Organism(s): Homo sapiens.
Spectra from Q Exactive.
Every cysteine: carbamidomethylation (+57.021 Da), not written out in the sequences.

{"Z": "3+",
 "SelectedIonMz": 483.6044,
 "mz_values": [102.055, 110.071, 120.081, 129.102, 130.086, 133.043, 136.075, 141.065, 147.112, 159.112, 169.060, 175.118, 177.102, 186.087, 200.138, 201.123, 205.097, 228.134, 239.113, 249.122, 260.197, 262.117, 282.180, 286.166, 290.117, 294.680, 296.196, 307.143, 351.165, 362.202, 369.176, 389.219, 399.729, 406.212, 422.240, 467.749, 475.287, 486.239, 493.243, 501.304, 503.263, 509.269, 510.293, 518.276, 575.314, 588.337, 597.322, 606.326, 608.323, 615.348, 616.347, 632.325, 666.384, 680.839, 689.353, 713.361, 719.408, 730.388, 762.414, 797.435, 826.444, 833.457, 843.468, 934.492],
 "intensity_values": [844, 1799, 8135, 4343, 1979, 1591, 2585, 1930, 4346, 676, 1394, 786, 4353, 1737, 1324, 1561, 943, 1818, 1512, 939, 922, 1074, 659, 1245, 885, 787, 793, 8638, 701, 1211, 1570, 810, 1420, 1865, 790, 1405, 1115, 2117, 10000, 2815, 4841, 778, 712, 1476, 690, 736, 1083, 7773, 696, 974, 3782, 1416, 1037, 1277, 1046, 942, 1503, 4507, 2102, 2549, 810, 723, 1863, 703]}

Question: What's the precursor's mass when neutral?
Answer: 1447.791 Da, from (m/z − 1.00728) × 3.

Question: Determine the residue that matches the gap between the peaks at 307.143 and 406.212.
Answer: Observed difference: 99.069. Matching residue: valine (V). Residue mass: 99.068.

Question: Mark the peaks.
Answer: y1 +K (147.112); y2 +C (307.143); y3 +V (406.212); y4 +S (493.243); y5 +L (606.326); y6 +I (719.408); y7 +N (833.457); b3 +KM[+15.9949]I (389.219); b4 +N (503.263); b5 +I (616.347); b6 +N (730.388); b7 +I (843.468); b7++ (422.240); y1-H2O (129.102); y1-NH3 (130.086); y2-NH3 (290.117); b4-NH3 (486.239); b6-CH4SO (666.384); b6-NH3 (713.361); b7-NH3 (826.444); internal IN-CO (200.138); internal LS (201.123); internal IN (228.134); Imm-C(cam) (133.043)

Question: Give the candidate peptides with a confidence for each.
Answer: KM[+15.9949]ININILSVCK - very high

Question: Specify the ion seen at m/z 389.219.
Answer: Identity of m/z 389.219: b3 - the first 3 residues (KMI), charge 1+.

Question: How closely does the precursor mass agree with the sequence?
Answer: The deviation from the calculated m/z of 483.6036 is +1.6 ppm.

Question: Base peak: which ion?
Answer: The peak at m/z 493.243 is y4: the last 4 residues (SVCK), charge 1+.